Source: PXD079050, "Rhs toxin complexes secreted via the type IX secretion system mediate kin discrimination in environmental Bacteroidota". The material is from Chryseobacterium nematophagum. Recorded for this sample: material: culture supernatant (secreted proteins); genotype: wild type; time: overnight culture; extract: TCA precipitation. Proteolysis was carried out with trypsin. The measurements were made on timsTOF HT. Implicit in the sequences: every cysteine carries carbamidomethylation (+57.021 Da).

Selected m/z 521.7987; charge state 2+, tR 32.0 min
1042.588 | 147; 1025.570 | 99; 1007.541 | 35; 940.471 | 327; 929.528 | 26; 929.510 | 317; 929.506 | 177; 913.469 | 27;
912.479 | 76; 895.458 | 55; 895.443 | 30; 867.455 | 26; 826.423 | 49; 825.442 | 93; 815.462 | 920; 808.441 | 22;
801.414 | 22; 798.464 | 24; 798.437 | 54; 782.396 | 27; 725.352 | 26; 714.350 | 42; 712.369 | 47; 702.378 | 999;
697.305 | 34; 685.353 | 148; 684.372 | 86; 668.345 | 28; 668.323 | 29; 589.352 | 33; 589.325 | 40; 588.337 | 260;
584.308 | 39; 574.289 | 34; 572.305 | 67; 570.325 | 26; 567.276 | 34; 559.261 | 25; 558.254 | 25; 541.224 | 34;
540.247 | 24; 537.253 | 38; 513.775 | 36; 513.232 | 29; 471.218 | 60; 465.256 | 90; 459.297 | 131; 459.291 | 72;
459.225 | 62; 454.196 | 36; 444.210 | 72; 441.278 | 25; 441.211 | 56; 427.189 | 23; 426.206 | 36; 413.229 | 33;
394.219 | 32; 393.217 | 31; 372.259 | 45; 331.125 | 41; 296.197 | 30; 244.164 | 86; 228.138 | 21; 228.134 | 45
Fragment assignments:
- y2 +PK, 244.16
- y3 +K, 372.26
- y4 +S, 459.29
- y5 +E, 588.34
- y6 +N, 702.38
- y7 +I, 815.46
- y8 +N, 929.51
- y8 2+, 465.26
- b2 +LN, 228.13
- b5 +INE, 584.31
- y4-H2O, 441.28
- y5-H2O, 570.33
- y6-H2O, 684.37
- y6-NH3, 685.35
- y7-NH3, 798.44
- y8-NH3, 912.48
- b5-NH3, 567.28
- b7-NH3, 782.40
- precursor, 1042.59
- internal-NES, 331.13
- internal-INES, 444.21
- internal-NINE, 471.22
Assignment: LNINESKPK (0.99)
Elemental formula: C45H79N13O15 | Precursor error: +0.9 ppm | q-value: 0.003 | Precursor neutral mass: 1041.583 Da | Specificity: one end was not made by the enzyme | Residues whose order the peaks leave open: P8-K9